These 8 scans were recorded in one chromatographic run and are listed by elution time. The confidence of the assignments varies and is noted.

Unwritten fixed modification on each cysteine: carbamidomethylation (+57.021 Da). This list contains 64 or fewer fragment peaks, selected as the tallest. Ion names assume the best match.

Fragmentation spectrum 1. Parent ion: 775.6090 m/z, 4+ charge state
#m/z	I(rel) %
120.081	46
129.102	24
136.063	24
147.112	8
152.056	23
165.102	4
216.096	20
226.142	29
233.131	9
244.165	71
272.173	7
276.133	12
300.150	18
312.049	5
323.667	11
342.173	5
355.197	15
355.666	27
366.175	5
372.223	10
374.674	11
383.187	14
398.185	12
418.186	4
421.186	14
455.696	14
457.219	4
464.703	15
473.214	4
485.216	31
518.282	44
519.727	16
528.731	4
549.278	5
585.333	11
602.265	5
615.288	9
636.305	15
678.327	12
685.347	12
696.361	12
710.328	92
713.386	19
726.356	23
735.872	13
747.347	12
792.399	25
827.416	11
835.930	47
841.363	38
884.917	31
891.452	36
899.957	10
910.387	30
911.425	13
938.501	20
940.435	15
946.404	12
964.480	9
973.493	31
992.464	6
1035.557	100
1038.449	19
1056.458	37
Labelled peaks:
y1 +K	147.112
y2 +P	244.165
y3 +Q	372.223
y5 +NV	585.333
y6 +Q	713.386
y8 +PQ	938.501
y9 +P	1035.557
y9++	518.282
y15++	884.917
b3 +M(ox)IH	398.185
b4 +S	485.216
b6 +PQ	710.328
b6++	355.666
b7 +M	841.363
b7++	421.186
b8++ +S	464.703
b9 +Q	1056.458
b9++	528.731
b10++ +F	602.265
y1-H2O	129.102
y3-NH3	355.197
y6-NH3	696.361
y12-H3PO4++	685.347
y13-H3PO4++	735.872
y15-H3PO4++	835.930
y16-H3PO4++	899.957
y17-H3PO4++	973.493
b8-H2O	910.387
b8-H2O++	455.696
b9-CH4SO	992.464
b9-H2O	1038.449
b9-H2O++	519.727
b16-H2O++	940.435
a2	233.131
a4	457.219
internal SQ	216.096
internal QF	276.133
immonium F	120.081
Match: M(ox)IHSPQMSQFQSLTHQS(ph)PPQQNVQPK
ID confidence: 85%
Other candidates: M(ox)IHSPQMSQFQSLT(ph)HQSPPQQNVQPK - 10%
The fragments leave the site open.
Modified residues: oxidation on M1 and phosphorylation on S17 | Intensity explained: 73% | Bond coverage: 15 of 25 | Protein match: Bromodomain-containing protein 4 (BRD4, O60885) | Position in protein: 1067-1092

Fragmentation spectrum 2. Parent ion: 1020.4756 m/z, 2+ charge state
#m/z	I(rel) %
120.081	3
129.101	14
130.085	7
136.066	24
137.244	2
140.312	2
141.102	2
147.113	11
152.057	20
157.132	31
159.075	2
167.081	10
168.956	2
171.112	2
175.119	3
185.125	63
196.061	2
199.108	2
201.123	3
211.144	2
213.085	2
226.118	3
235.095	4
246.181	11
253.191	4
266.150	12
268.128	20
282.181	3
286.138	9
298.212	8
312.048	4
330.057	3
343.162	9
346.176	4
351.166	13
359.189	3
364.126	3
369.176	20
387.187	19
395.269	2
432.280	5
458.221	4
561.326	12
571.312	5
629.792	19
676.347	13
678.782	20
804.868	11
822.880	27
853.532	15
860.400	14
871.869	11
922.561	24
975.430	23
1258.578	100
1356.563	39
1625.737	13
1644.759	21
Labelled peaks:
y1 +K	147.113
y2 +V	246.181
y4 +SV	432.280
y5 +E	561.326
y6 +D	676.347
y12	1356.563
y12++	678.782
y16++	871.869
b2 +AI	185.125
b3 +I	298.212
b4 +P	395.269
y1-H2O	129.101
y1-NH3	130.085
y8-H3PO4	860.400
y9-H3PO4	975.430
y12-H3PO4	1258.578
y12-H3PO4++	629.792
y16-H3PO4	1644.759
y16-H3PO4++	822.880
a2	157.132
internal TP-CO	171.112
internal TP	199.108
internal IP	211.144
internal PST-H2O	268.128
internal PST	286.138
internal PSTT	387.187
Match: AIIPSTTPSVDS(ph)DDESVVK
ID confidence: 95%
Other candidates: -
Modified residues: phosphorylation on S12 | Intensity explained: 68% | Bond coverage: 9 of 18 | Protein match: Rab11 family-interacting protein 1 (RAB11FIP1, Q6WKZ4) | Position in protein: 191-209

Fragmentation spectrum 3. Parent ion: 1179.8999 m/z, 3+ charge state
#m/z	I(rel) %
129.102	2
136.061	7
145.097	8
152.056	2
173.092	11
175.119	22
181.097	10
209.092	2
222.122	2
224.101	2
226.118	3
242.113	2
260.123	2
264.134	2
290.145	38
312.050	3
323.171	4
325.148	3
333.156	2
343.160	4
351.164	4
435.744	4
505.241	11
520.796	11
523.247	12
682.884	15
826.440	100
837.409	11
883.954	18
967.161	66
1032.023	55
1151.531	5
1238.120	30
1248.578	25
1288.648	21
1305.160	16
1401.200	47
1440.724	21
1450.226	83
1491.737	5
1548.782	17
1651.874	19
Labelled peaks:
y1 +R	175.119
y2 +D	290.145
y7++	435.744
y9++ +AV	520.796
y12++ +PQV	682.884
y15 +GET	1651.874
y15++	826.440
y16++ +N(deam)	883.954
y19++ +PQA	1032.023
y28++	1450.226
b2 +TA	173.092
b3 +S	260.123
y29-H2O++	1491.737
b3-H2O	242.113
b4-H3PO4	343.160
a2	145.097
internal PQ	226.118
internal PPQ	323.171
Match: TAST(ph)PTPPQTGGGLEPQAN(deam)GETPQVAVIVRPDDR
ID confidence: 90%
Other candidates: -
Modified residues: phosphorylation on T4 and deamidation on N19 | Intensity explained: 56% | Bond coverage: 11 of 33 | Protein match: Eukaryotic translation initiation factor 4 gamma 1 (EIF4G1, Q04637) | Position in protein: 202-235

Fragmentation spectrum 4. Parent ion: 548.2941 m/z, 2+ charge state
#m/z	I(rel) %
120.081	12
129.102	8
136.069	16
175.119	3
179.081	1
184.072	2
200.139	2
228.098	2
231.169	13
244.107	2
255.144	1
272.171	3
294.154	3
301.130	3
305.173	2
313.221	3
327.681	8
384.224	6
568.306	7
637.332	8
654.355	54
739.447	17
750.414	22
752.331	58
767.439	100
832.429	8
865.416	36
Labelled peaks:
y2 +LV	231.169
b2 +KA	200.139
b3 +I	313.221
b7	752.331
b8 +L	865.416
b7-H3PO4	654.355
b7-H3PO4++	327.681
b8-H3PO4	767.439
b8-H3PO4++	384.224
Match: KAIS(ph)SANLLV
ID confidence: 50%
Other candidates: KAISS(ph)ANLLV - 35%
The fragments leave the site open.
Protein match: Echinoderm microtubule-associated protein-like 3 (EML3, Q32P44) | Position in protein: 173-182

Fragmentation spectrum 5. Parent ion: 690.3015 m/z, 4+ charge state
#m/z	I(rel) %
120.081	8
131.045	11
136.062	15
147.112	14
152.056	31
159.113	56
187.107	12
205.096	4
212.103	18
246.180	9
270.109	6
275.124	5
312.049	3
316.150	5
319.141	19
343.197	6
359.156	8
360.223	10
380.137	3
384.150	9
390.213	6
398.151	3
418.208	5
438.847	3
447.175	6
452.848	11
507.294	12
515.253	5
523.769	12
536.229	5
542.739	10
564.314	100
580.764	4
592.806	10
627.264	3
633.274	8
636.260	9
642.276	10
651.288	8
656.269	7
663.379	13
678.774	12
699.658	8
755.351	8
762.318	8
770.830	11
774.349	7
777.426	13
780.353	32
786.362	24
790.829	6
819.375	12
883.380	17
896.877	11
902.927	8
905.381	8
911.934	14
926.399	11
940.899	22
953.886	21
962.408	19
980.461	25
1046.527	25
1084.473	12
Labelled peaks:
y1 +K	147.112
y2 +V	246.180
y4 +GG	360.223
y5 +F	507.294
b9++	633.274
y4-NH3	343.197
immonium F	120.081
Match: LMY(ph)EHNLQRTACN(deam)MTYGSFGGVK
ID confidence: 40%
Other candidates: LMY(ph)EHN(deam)LQRTACNMTYGSFGGVK - 5%

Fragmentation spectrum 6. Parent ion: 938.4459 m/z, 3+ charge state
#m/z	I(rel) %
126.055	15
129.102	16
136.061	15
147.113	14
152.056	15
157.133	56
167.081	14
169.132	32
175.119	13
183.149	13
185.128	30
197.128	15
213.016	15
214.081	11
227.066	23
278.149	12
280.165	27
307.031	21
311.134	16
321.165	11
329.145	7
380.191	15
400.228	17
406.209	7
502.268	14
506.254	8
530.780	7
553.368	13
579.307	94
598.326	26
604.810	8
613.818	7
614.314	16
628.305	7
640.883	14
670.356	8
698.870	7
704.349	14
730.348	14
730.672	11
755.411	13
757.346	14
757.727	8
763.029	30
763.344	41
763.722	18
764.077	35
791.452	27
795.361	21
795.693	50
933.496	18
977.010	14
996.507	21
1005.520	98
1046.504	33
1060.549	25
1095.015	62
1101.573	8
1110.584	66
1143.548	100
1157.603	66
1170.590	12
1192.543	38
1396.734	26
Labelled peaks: no ion series assigned
Match: unknown

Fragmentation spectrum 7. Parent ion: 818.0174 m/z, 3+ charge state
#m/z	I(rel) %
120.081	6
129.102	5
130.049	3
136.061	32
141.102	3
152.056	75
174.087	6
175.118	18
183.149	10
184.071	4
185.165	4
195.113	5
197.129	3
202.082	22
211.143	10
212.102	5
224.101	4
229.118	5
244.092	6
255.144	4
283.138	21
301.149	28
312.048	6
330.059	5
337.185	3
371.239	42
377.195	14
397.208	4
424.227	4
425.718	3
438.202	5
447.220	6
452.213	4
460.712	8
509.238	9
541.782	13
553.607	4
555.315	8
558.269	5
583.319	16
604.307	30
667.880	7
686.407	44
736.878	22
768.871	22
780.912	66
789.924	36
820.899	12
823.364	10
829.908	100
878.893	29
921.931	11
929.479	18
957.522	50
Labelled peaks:
y1 +R	175.118
y3 +MA	377.195
y10++	604.307
y15++	878.893
b2 +NS	202.082
b3 +V	301.149
y10-H3PO4++	555.315
y15-H3PO4++	829.908
b2-H2O	184.071
b3-H2O	283.138
b4-NH3	397.208
a2	174.087
Match: NSVLS(ph)DPGLDS(ph)PRTS(ph)PVIMAR
ID confidence: 80%
Other candidates: NSVLS(ph)DPGLDS(ph)PRT(ph)SPVIMAR - 10%
The fragments leave the site open.
Protein match: Rho guanine nucleotide exchange factor 11 (ARHGEF11, O15085) | Position in protein: 241-261

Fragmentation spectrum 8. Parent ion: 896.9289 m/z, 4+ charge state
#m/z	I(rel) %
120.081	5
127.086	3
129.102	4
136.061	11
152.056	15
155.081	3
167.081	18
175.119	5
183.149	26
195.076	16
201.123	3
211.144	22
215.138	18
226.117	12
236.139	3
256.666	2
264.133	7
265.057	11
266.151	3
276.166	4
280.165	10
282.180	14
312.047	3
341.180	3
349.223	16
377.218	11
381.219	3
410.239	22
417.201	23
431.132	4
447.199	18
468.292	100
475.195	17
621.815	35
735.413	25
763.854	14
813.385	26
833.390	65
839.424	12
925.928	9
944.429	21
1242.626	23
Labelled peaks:
y1 +R	175.119
y4 +PPV	468.292
y7 +PST(ph)	833.390
y7++	417.201
y11	1242.626
y11++	621.815
b4	341.180
y5-H3PO4++	276.166
y7-H3PO4	735.413
y8-NH3	944.429
b3-H2O	226.117
internal PL-CO	183.149
internal PL	211.144
internal PS(ph)	265.057
internal PLA	282.180
internal PQAL	410.239
internal T(ph)PPV	475.195
Match: GSVPS(ph)PS(ph)PRPQALDATQVPSPLPLAQPST(ph)PPVR
ID confidence: 25%
Other candidates: GSVPS(ph)PSPRPQALDATQVPS(ph)PLPLAQPST(ph)PPVR - 10%; GSVPS(ph)PS(ph)PRPQALDATQVPSPLPLAQPS(ph)TPPVR - 5%
The fragments leave the site open.

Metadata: Species of origin: Homo sapiens. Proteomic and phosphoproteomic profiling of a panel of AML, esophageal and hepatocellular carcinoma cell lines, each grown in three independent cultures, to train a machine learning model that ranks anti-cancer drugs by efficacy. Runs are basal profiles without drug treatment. Recorded for this sample: material: cancer cell line. Digest: trypsin. MS used: Q Exactive Plus.